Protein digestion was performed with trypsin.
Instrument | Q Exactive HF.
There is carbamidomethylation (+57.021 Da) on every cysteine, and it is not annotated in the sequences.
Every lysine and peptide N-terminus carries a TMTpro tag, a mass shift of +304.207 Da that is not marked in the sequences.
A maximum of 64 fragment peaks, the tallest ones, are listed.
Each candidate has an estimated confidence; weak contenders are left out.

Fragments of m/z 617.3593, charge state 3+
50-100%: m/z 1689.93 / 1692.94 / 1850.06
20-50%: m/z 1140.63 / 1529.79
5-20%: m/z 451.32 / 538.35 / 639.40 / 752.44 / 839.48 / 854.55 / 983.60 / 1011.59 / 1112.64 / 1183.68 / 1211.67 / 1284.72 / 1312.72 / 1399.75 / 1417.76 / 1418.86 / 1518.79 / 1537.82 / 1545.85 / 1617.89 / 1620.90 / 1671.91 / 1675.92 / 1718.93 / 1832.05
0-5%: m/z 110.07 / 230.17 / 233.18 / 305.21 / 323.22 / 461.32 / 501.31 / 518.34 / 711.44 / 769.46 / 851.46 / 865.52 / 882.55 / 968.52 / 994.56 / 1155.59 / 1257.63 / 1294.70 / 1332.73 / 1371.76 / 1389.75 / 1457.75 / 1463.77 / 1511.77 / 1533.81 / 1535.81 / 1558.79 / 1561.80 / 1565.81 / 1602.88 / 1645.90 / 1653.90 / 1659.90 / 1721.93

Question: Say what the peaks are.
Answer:
451.32  y1
538.35  y2
639.40  y3
839.48  y5
968.52  y6
1332.73  y10
1389.75  y11
461.32  b1
518.34  b2
769.46  b5
882.55  b6
1011.59  b7
1140.63  b8
1211.67  b9
1312.72  b10
1399.75  b11
1371.76  y11-18
501.31  b2-17
752.44  b5-17
865.52  b6-17
994.56  b7-17
1294.70  b10-18
854.55  a6
983.60  a7
1112.64  a8
1183.68  a9
1284.72  a10
1850.06  precursor
305.21  cleaved tag

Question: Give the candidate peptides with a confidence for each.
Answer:
1. RGPPGLEEATSK | 99%

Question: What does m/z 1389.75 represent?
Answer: For m/z 1389.75, the assignment is y11: the last 11 residues (GPPGLEEATSK), charge 1+.